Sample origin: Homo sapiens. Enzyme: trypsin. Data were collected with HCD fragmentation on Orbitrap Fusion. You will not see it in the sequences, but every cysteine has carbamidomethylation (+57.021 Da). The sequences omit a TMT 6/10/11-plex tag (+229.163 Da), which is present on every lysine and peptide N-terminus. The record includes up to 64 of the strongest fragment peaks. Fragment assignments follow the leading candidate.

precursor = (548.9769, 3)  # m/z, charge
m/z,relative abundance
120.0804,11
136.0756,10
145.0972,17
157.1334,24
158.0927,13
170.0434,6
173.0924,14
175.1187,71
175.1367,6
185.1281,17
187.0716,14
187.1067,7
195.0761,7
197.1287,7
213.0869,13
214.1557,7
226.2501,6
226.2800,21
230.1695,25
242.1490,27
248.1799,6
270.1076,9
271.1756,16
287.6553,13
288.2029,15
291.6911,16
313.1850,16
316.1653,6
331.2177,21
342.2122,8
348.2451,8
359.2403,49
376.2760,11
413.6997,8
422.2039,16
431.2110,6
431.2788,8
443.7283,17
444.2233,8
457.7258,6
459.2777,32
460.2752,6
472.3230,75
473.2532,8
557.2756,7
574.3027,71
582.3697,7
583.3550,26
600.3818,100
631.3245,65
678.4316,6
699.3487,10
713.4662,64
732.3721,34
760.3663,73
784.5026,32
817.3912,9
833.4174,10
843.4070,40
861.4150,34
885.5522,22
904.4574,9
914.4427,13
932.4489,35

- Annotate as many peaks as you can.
  175.1187	y1 +R
288.2029	y2 +I
359.2403	y3 +A
472.3230	y4 +L
600.3818	y5 +Q
713.4662	y6 +L
784.5026	y7 +A
885.5522	y8 +T
331.2177	b1 +T
459.2777	b2 +Q
574.3027	b3 +D
631.3245	b4 +G
760.3663	b5 +E
861.4150	b6 +T
932.4489	b7 +A
158.0927	y1-NH3
271.1756	y2-NH3
342.2122	y3-NH3
583.3550	y5-NH3
557.2756	b3-NH3
843.4070	b6-H2O
914.4427	b7-H2O
431.2788	a2
732.3721	a5
833.4174	a6
904.4574	a7
145.0972	internal TA-CO
157.1334	internal AL-CO
173.0924	internal TA
185.1281	internal AL
187.0716	internal GE
214.1557	internal LQ-CO
242.1490	internal LQ
313.1850	internal ALQ
230.1695	cleaved tag

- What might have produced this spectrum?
  TQDGETALQLAIR
Conf.: firm

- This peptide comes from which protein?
  Rabankyrin-5 (ANKFY1, Q9P2R3), residues 652 to 664.

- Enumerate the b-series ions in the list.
  b1, b2, b3, b4, b5, b6 and b7.

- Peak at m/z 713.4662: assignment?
  m/z 713.4662 corresponds to y6, i.e. the last 6 residues (LQLAIR), charge 1+.